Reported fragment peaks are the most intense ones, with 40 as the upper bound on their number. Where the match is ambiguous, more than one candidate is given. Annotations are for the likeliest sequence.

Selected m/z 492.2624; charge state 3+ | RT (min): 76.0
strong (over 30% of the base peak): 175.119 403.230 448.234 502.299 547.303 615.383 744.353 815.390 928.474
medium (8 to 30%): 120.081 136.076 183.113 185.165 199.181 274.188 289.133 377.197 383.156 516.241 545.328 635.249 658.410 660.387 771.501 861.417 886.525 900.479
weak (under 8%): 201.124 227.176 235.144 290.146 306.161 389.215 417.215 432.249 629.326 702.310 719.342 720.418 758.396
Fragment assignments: y1 at 175.119 | y2 at 306.161 | y3 at 377.197 | y4 at 448.234 | y5 at 547.303 | y6 at 660.387 | b4 at 516.241 | b5 at 629.326 | b6 at 744.353 | b7 at 815.390 | b8 at 928.474 | y2-NH3 at 289.133 | a8 at 900.479
Call: TREEIDALVAAMR (confidence 99%)
PTMs: none | Formula: C61H107N19O21S | Calculated monoisotopic mass: 1473.7610 Da | Precursor error: +3.0 ppm | Intensity explained: 57% | Backbone bonds with an ion: 9 of 12 | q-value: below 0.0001 | Protein: Probable glycine dehydrogenase (decarboxylating) subunit 1 (gcvPA, Q2RH48) | Neutral mass: 1473.765 Da | Stretches of unproven order: T1-E4

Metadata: The sample is from Moorella thermoacetica ATCC 39073. Experimental condition: strain: ATCC 39073. Proteins were cut into peptides with trypsin. Fragment spectra were generated by HCD and measured on Orbitrap Fusion Lumos.